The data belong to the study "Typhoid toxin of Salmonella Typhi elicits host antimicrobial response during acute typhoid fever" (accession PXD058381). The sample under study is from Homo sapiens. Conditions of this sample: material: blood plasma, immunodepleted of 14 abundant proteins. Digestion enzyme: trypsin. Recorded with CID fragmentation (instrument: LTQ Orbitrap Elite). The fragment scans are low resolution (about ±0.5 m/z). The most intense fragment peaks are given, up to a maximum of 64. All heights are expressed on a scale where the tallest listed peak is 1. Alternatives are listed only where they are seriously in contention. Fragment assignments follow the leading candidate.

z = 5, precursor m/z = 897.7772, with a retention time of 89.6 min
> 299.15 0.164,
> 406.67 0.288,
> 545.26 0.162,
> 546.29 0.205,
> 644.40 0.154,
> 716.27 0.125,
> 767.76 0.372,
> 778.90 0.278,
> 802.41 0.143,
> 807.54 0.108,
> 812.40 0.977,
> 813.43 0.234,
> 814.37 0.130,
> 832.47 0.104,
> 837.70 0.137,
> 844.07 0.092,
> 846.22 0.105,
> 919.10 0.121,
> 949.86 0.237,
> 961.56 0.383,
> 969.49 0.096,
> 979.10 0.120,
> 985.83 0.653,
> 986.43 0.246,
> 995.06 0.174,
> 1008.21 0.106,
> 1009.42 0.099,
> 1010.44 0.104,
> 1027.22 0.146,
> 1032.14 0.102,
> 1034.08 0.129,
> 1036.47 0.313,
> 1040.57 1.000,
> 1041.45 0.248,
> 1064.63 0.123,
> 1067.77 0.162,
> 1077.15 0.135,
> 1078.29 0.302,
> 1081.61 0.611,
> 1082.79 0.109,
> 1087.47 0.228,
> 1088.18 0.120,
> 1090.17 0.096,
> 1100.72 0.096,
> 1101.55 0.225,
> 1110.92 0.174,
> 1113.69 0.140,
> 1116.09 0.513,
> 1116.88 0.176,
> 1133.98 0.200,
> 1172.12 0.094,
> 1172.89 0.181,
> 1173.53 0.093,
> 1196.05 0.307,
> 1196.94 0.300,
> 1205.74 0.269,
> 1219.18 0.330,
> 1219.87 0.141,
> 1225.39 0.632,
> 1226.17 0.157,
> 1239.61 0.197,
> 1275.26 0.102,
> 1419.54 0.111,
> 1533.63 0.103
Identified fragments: 545.26 [y4+]; 644.40 [y5+]; 812.40 [y7+]; 1419.54 [b22++]; 1034.08 [b24+++]; 1133.98 [b27+++]; 1196.05 [b28+++]; 1239.61 [y11-H2O+]; 299.15 [a2+]; 813.43 [y7+ iso1]
Proposed peptide: YYSYYC(cam)DEHFETPSGSYWDHIHC(cam)TQDGWSPAVPC(cam)LR via the M+1 peak
Reliability: high
Modified residues: carbamidomethylation on C6, carbamidomethylation on C23 and carbamidomethylation on C34
Formula: C201H267N51O62S3
Calculated monoisotopic mass: 4482.8470 Da
Organism: Homo sapiens
Precursor neutral mass: 4483.850 Da (M+1 peak)
Order not fixed by the main ion series: Y1-H22, C23-T24, Q25-G27, P30-A31, P33-R36